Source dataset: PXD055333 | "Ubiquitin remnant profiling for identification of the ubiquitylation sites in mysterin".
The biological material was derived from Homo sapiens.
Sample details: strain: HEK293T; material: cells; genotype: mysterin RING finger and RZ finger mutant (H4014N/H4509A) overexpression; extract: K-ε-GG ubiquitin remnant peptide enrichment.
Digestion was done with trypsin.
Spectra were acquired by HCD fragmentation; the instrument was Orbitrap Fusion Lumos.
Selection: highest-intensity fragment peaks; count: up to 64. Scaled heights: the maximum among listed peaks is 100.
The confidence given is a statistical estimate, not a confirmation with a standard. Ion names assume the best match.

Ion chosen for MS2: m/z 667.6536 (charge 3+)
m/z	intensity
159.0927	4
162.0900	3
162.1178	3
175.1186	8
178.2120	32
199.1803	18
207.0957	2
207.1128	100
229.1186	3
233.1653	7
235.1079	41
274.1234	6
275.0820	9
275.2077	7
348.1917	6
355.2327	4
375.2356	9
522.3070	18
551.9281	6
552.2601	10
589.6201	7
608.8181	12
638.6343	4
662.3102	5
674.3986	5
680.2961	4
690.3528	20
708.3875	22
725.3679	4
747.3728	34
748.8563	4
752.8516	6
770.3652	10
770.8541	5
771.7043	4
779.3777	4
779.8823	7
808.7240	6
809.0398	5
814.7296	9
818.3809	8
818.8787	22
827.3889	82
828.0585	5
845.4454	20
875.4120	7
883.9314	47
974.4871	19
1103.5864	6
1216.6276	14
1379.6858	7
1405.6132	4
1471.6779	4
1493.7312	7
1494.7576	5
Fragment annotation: 175.12 is y1+ +R, 375.24 is y3+ +TV, 522.31 is y4+ +F, 708.39 is y5+ +W, 845.45 is y6+ +H, 974.49 is y7+ +E, 1216.63 is y8+ +K[+114.0429], 608.82 is y8++, 1379.69 is y9+ +Y, 690.35 is y9++, 1493.73 is y10+ +N, 747.37 is y10++, 827.39 is y11++ +C[+57.0215], 551.93 is y11+++, 883.93 is y12++ +I, 589.62 is y12+++, 235.11 is b2+ +SF, 348.19 is b3+ +I, 818.38 is y11-H2O++, 818.88 is y11-NH3++, 875.41 is y12-NH3++, 207.11 is a2+, 274.12 is int(IC[+57.0215]), 275.08 is int(C[+57.0215]N), 159.09 is imm(W), 552.26 is y11+++ isotope
Sequence: SFIC[+57.0215]NYK[+114.0429]EHWFTVR
Confidence in the match: secure
PTMs: carbamidomethylation on C4 and a diglycine remnant of ubiquitin on K7 | Formula: C92H129N25O24S | Calculated monoisotopic mass: 1999.9363 Da | Error: +1.3 ppm | Bond coverage: 11 of 13 | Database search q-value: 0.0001 | Source protein: Ataxin-3 (ATXN3, P54252) | Position in protein: 111-124 | Taxon: Homo sapiens